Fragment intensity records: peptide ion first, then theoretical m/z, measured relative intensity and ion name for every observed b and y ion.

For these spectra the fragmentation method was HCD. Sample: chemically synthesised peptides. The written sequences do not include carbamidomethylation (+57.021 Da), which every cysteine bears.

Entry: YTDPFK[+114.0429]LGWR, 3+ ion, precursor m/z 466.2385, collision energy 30
175.1190 32 y1
265.1183 9 b2
361.1983 14 y2
380.1452 10 b3
387.2245 12 y5^2
418.2197 100 y3
460.7587 12 y6^2
509.2851 74 y7^2
531.3038 95 y4
566.7985 9 y8^2
624.2664 7 b5
773.4417 18 y5
920.5101 16 y6

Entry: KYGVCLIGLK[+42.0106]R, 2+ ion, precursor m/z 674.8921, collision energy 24
175.1190 22 y1
292.1656 29 b2
345.2245 10 y2
349.1870 3 b3
448.2554 25 b4
515.3300 65 y4
608.2861 12 b5
610.8446 55 y10^2
628.4141 35 y5
721.3702 16 b6
741.4981 22 y6
834.4542 32 b7
891.4757 4 b8
901.5288 94 y7
1000.5972 14 y8
1004.5598 10 b9
1057.6187 100 y9
1174.6653 11 b10
1220.6820 78 y10

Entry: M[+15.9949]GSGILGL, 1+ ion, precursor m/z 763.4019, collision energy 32
132.1019 6 y1
189.1234 3 y2
205.0641 51 b2
292.0962 28 b3
302.2074 21 y3
349.1176 75 b4
462.2017 100 b5
575.2858 31 b6
632.3073 5 b7

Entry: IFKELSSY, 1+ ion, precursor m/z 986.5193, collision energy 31
261.1598 14 b2
269.1132 6 y2
356.1452 4 y3
389.2547 18 b3
469.2293 3 y4
518.2973 100 b4
631.3813 38 b5
718.4134 15 b6
726.3668 23 y6
805.4454 8 b7
873.4352 6 y7

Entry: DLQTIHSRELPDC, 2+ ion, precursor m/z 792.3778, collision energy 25
179.0485 43 y1
294.0754 10 y2
357.1768 10 b3
391.1282 100 y3
458.2245 10 b4
540.7753 7 b9^2
597.3173 23 b10^2
645.8437 10 b11^2
678.3223 7 y11^2
703.3572 40 b12^2
708.3675 10 b6
734.8643 13 y12^2
789.3560 10 y6
876.3880 20 y7
1013.4469 53 y8
1080.5432 13 b9
1126.5310 7 y9
1193.6273 67 b10
1227.5786 13 y10

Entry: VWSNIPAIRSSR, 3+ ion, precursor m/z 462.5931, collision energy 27
286.1550 6 b2
393.7327 6 y7^2
450.2747 2 y8^2
507.2962 7 y9^2
550.8122 100 y10^2
643.8518 22 y11^2

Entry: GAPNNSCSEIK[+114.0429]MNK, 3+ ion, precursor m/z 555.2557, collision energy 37
129.0659 29 b2
131.0815 3 y2^2
147.1128 32 y1
226.1186 16 b3
261.1557 54 y2
392.1962 64 y3
634.3341 100 y4
747.4182 49 y5
768.3507 6 y12^2
876.4608 17 y6
963.4928 24 y7
1123.5234 7 y8
1210.5554 11 y9
1324.5984 5 y10

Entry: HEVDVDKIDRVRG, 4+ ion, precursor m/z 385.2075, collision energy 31
244.1586 14 y4^2
267.1088 34 b2
281.8435 3 y7^3
301.6721 5 y5^2
320.1858 6 y8^3
331.2088 3 y3
353.2086 16 y9^3
358.2141 40 y6^2
366.1772 17 b3
422.2616 74 y7^2
479.7751 100 y8^2
481.2041 67 b4
487.3099 2 y4
529.3093 14 y9^2
580.2725 6 b5
586.8228 16 y10^2
636.3569 2 y11^2
695.2995 2 b6